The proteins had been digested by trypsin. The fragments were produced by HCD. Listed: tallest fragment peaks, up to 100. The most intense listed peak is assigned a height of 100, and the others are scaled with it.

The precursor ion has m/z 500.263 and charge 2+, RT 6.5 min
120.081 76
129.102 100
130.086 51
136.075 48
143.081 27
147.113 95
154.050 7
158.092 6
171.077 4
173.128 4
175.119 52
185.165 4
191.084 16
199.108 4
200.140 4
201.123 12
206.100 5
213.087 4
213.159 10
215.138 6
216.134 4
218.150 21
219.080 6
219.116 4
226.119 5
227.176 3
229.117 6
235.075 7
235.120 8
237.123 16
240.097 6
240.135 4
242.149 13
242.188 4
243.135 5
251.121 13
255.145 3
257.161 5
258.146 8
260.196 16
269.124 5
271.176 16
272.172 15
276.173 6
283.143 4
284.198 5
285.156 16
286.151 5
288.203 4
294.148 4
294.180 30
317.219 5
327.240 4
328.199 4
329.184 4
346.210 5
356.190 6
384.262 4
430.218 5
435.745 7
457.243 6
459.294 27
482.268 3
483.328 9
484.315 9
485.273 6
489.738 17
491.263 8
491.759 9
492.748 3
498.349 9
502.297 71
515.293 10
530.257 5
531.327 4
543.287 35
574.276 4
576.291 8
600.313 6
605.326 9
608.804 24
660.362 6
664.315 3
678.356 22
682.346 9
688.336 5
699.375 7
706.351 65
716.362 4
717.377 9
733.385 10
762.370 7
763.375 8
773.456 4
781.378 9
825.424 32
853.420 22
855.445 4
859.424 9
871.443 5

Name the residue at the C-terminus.
K (lysine).

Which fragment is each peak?
147.113 y1 +K; 294.180 y2 +F; 457.243 y3 +Y; 329.184 y5++ +TV; 435.745 y7++ +RG; 286.151 b2 +ER; 543.287 b5 +GTV; 706.351 b6 +Y; 853.420 b7 +F; 129.102 y1-H2O; 130.086 y1-NH3; 269.124 b2-NH3; 688.336 b6-H2O; 515.293 a5; 678.356 a6; 825.424 a7; 491.263 prec-H2O++; 240.135 int GTV-H2O; 258.146 int GTV; 120.081 F immonium; 136.075 Y immonium

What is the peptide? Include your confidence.
ERGTVYFK
How sure: probable
Lower-ranked matches: nothing close

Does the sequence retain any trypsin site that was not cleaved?
The enzyme failed to cut after R2, giving a count of 1.

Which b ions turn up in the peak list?
b2, b5, b6 and b7.

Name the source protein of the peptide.
Peptidyl-prolyl cis-trans isomerase FKBP4 (FKBP4, Q02790), residues 275 to 282.

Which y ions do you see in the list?
y1, y2, y3, y5 and y7.